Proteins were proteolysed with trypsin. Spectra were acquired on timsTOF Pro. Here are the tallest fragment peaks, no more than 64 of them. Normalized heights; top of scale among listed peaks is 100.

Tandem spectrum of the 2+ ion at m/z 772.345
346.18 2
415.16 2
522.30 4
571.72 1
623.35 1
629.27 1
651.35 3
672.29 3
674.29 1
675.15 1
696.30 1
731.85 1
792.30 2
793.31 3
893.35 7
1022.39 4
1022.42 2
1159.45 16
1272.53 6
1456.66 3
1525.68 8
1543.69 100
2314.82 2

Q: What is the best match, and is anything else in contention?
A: SLAIHETGC[Carbamidomethyl]NDNGR
P(correct): 99%

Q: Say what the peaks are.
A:
| m/z | ion |
|---|---|
| 346.18 | y3 |
| 522.30 | b5 |
| 571.72 | y10-NH3²⁺ |
| 623.35 | a6 |
| 651.35 | b6 |
| 672.29 | y12²⁺ |
| 792.30 | y7 |
| 893.35 | y8 |
| 1022.39 | y9 |
| 1159.45 | y10 |
| 1272.53 | y11 |
| 1456.66 | y13 |
| 1543.69 | p |

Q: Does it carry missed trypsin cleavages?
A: It has none.

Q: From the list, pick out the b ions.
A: b5 and b6.

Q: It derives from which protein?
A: Fibronectin (A0A8C2EHL3, Cyprinus carpio), residues 48 to 61; number of other genes with the same peptide: 10.

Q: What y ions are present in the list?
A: y3, y7, y8, y9, y10, y11, y12 and y13.